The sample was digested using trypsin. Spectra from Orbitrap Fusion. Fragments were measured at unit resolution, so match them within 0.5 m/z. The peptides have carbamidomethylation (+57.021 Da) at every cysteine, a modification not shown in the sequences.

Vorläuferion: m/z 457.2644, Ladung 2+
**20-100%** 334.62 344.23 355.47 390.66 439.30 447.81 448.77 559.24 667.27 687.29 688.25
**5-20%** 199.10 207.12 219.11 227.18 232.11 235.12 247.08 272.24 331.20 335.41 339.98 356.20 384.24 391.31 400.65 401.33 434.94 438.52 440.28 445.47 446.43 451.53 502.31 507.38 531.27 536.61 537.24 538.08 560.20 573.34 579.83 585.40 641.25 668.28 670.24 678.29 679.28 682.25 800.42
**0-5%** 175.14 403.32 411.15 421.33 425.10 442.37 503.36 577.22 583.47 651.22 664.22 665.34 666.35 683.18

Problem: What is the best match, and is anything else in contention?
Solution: ILQNNVGR
Chance of being right: 0.99

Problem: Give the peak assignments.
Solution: y1+ at 175.14, a2+ at 199.10, b2+ at 227.18, y2+ at 232.11, y3+ at 331.20, y6++ at 344.23, y7++ at 400.65, prec-H2O++ at 447.81, y5+ at 559.24, y5+ isotope at 560.20, b6-NH3+ at 665.34, b6+ at 682.25, b6+ isotope at 683.18, y6+ at 687.29, y6+ isotope at 688.25, y7+ at 800.42

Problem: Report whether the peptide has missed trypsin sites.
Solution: Missed sites: 0.

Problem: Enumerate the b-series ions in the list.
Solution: b2 and b6.